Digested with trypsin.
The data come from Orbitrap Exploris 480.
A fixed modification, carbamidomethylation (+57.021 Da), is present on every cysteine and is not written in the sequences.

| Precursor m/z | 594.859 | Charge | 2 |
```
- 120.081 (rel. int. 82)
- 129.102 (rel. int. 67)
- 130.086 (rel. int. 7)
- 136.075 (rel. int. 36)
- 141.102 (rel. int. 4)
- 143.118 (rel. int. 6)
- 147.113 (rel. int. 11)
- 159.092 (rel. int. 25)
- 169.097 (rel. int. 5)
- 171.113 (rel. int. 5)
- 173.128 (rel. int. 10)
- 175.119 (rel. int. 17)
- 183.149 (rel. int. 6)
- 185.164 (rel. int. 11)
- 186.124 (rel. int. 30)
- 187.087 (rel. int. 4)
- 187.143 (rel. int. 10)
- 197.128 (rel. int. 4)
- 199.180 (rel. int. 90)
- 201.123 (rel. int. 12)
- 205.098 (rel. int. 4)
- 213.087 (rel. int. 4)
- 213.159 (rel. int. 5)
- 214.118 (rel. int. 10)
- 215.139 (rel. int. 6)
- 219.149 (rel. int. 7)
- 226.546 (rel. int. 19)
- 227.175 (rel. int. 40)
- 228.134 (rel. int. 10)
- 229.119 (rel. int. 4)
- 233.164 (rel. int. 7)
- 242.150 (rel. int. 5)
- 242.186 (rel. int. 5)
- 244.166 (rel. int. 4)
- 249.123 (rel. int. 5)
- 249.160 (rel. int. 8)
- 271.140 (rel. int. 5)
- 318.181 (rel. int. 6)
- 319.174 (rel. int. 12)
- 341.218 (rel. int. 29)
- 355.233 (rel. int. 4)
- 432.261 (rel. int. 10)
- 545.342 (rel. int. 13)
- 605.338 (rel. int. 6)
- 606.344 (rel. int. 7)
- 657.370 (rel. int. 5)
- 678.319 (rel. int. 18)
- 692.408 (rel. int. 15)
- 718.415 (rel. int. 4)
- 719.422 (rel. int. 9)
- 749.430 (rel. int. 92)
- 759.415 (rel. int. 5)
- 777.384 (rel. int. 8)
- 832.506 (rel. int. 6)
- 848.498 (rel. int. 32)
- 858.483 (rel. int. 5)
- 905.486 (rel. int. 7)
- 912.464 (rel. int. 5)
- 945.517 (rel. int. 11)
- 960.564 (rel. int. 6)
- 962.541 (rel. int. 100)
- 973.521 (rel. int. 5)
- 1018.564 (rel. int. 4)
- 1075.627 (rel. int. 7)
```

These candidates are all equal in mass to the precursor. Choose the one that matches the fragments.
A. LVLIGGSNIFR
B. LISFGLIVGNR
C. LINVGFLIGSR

Option C. Matched b and y ions stand at 3 for A, 4 for B and 11 for C.

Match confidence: confident
Fragment assignments: y1 = 175.119, y3 = 319.174, y4 = 432.261, y5 = 545.342, y6 = 692.408, y7 = 749.430, y8 = 848.498, y9 = 962.541, y10 = 1075.627, b2 = 227.175, b3 = 341.218, y9-17 = 945.517, a2 = 199.180, internal-IG-28 = 143.118, internal-IG = 171.113, internal-NV-28 = 186.124, internal-GF = 205.098, internal-NV = 214.118, internal-IN = 228.134, internal-NVG = 271.140, internal-GFL = 318.181, F immonium = 120.081